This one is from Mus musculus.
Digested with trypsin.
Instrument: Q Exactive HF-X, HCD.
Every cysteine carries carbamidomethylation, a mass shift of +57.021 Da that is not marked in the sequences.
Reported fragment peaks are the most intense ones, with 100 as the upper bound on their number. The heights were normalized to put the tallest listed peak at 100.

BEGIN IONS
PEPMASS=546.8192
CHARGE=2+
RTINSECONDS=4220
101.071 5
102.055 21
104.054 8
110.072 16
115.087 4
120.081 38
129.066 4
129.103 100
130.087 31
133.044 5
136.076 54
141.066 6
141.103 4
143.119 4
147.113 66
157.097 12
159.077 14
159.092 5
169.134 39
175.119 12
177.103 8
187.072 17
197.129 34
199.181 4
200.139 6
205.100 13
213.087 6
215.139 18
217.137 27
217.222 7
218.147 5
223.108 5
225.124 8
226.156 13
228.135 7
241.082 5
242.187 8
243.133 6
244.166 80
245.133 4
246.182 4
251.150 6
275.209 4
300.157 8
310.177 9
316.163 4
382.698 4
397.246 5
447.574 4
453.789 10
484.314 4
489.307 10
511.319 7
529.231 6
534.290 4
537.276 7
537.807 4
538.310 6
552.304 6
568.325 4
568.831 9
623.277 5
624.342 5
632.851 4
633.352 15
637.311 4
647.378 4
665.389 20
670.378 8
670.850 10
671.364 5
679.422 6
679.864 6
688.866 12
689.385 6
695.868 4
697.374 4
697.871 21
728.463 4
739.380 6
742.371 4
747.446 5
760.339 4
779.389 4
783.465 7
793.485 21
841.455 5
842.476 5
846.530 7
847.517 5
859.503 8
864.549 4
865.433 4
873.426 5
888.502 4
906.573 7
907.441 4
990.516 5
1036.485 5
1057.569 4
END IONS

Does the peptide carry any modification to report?
No.

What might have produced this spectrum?
DALKLELYK
Probability: 99%

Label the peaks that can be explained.
147.113: y1 | 310.177: y2 | 552.304: y4 | 665.389: y5 | 793.485: y6 | 397.246: y6²⁺ | 906.573: y7 | 453.789: y7²⁺ | 489.307: y8²⁺ | 187.072: b2 | 300.157: b3 | 670.378: b6 | 783.465: b7 | 129.103: y1-H2O | 130.087: y1-NH3 | 534.290: y4-H2O | 647.378: y5-H2O | 159.077: a2 | 538.310: precursor-NH3²⁺ | 484.314: int(LKLE) | 102.055: Imm-E | 136.076: Imm-Y

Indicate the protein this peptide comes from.
Golgin subfamily A member 2 (Golga2, Q921M4), residues 294 to 302.

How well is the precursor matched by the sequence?
The computed m/z is 546.8186; the error is therefore +1.1 ppm.

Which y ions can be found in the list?
y1, y2, y4, y5, y6, y7 and y8.

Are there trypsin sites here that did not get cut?
Yes: after K4 (1 in all).